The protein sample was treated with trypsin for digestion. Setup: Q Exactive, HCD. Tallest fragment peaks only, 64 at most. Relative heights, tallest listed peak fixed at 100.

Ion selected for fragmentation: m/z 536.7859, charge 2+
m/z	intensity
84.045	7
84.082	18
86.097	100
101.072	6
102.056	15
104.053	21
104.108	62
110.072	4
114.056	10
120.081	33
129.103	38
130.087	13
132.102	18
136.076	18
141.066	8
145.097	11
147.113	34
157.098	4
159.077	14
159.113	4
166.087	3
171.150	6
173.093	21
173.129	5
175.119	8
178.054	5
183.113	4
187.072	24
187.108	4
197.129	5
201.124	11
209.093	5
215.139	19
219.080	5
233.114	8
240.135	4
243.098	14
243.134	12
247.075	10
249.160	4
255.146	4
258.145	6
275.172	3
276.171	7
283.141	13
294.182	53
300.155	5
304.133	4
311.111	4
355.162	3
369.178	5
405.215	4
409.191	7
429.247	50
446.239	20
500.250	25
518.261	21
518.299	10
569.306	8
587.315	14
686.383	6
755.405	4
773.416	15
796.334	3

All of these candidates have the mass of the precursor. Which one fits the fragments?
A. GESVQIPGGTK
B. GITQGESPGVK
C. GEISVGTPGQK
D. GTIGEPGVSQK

Answer: C (GEISVGTPGQK). Matched b and y ions by option: 2 for A, 1 for B, 8 for C and 4 for D.

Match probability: 0.99
Annotation: {"147.113": "y1", "275.172": "y2", "429.247": "y4", "587.315": "y6", "686.383": "y7", "773.416": "y8", "187.072": "b2", "300.155": "b3", "129.103": "y1-H2O", "130.087": "y1-NH3", "258.145": "y2-NH3", "569.306": "y6-H2O", "755.405": "y8-H2O", "369.178": "b4-H2O", "159.077": "a2", "283.141": "internal PGQ", "84.045": "Imm-E-H2O", "84.082": "Imm-K-NH3", "86.097": "Imm-L/I", "101.072": "Imm-Q", "102.056": "Imm-E"}